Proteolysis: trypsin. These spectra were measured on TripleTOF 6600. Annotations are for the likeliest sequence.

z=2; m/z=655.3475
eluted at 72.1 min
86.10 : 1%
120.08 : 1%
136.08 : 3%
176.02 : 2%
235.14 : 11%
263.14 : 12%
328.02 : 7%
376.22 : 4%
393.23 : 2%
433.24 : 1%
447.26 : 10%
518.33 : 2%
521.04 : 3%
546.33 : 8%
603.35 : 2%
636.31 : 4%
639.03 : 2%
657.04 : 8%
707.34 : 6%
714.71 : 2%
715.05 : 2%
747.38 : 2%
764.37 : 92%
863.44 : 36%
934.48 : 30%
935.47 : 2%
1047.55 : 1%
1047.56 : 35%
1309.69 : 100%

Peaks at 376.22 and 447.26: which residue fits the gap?
The gap amounts to 71.04; the matching residue is alanine (A) at residue mass 71.04.

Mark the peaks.
393.23 is y3, 636.31 is y5, 764.37 is y7, 863.44 is y8, 934.48 is y9, 1047.56 is y10, 263.14 is b2, 376.22 is b3, 447.26 is b4, 546.33 is b5, 603.35 is b6, 235.14 is a2, 518.33 is a5, 1309.69 is precursor, 86.10 is immonium L/I, 120.08 is immonium F, 136.08 is immonium Y

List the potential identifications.
YVLAVGAQDFAR
Probability: 99%

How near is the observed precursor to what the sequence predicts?
The mass error is -1.7 ppm, as the calculated m/z is 655.3486.

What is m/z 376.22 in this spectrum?
At m/z 376.22 the ion is b3, which denotes the first 3 residues (YVL), charge 1+.